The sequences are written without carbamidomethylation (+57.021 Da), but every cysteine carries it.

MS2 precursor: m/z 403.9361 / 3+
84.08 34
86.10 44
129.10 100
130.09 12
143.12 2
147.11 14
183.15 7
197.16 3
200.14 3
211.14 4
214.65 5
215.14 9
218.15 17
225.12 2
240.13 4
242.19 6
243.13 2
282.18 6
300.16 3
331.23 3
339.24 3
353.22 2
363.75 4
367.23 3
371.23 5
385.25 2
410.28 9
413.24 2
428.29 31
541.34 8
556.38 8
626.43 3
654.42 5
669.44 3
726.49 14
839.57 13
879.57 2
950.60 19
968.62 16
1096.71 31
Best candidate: LKELGIKPIAK
Match probability: 99%
Modifications: none
Chemical formula: C57H104N14O14
Precursor mass error: +0.7 ppm
Share of listed intensity explained: 96%
From protein: acetyl-CoA C-acetyltransferase (SMACR_05789, A0A8S8ZIR3)
Protein positions: 270-280
Taxon: Sordaria macrospora
Precursor neutral mass: 1208.786 Da
Residues whose order the peaks leave open: none
Ion assignments:
84.08 34 imm(K-17)
86.10 44 imm(L/I)
129.10 100 y1-18
130.09 12 y1-17
143.12 2 none
147.11 14 y1
183.15 7 PI-28 internal
197.16 3 none
200.14 3 y2-18
211.14 4 PI internal
214.65 5 y4^2
215.14 9 EL-28 internal
218.15 17 y2
225.12 2 EL-18 internal
240.13 4 none
242.19 6 b2
243.13 2 EL internal
282.18 6 PIA internal
300.16 3 ELG internal
331.23 3 y3
339.24 3 IKP internal
353.22 2 b3-18
363.75 4 y7^2
367.23 3 none
371.23 5 b3
385.25 2 none
410.28 9 y4-18
413.24 2 ELGI internal
428.29 31 y4
541.34 8 b5
556.38 8 y5
626.43 3 a6
654.42 5 b6
669.44 3 none
726.49 14 y7
839.57 13 y8
879.57 2 b8
950.60 19 y9-18
968.62 16 y9
1096.71 31 y10

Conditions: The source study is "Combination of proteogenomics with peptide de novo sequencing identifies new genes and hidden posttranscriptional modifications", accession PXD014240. The sample derives from Sordaria macrospora. Sample details: strain: R19027 (wild type); genotype: wild type; genome: PRJNA391581; material: mycelium; time: 7 days; medium: BMM liquid medium; method: trypsin digestion, pH 8. Digestion enzyme: trypsin.